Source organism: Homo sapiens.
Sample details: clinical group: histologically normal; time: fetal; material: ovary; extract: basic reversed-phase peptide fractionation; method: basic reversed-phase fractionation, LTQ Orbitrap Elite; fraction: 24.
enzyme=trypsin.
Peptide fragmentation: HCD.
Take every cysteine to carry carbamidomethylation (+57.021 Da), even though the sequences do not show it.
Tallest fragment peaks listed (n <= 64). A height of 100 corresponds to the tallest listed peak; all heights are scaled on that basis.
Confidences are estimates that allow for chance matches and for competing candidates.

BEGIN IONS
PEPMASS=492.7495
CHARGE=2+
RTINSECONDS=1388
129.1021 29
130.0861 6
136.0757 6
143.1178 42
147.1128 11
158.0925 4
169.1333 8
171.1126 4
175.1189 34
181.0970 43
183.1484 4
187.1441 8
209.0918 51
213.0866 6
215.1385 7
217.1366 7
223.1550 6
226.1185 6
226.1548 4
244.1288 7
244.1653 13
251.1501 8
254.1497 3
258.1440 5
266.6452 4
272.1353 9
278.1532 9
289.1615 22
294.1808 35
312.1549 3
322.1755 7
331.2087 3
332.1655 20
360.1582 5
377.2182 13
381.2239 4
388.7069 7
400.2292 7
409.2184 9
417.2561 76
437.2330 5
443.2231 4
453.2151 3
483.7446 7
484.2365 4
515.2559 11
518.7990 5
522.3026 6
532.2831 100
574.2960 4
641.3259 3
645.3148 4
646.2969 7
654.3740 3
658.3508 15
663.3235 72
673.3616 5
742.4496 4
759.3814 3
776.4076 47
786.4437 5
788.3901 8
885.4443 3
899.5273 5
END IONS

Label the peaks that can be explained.
175.1189 (y1); 289.1615 (y2); 417.2561 (y3); 532.2831 (y4); 266.6452 (y4^2); 663.3235 (y5); 332.1655 (y5^2); 776.4076 (y6); 388.7069 (y6^2); 437.2330 (y7^2); 209.0918 (b2); 322.1755 (b3); 453.2151 (b4); 158.0925 (y1-NH3); 272.1353 (y2-NH3); 400.2292 (y3-NH3); 515.2559 (y4-NH3); 645.3148 (y5-H2O); 646.2969 (y5-NH3); 759.3814 (y6-NH3); 181.0970 (a2); 294.1808 (a3); 483.7446 (prec-H2O^2); 484.2365 (prec-NH3^2); 244.1288 (int DK); 360.1582 (int LMD)

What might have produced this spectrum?
(-17.03)-QPLMDKNR
How sure: 99%
Next best: n/a

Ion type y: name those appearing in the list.
y1, y2, y3, y4, y5, y6 and y7.

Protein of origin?
DNA mismatch repair protein Msh2 (MSH2, P43246), residues 348 to 355.

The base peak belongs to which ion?
Ion: y4. m/z: 532.2831. Corresponds to the last 4 residues (DKNR), charge 1+.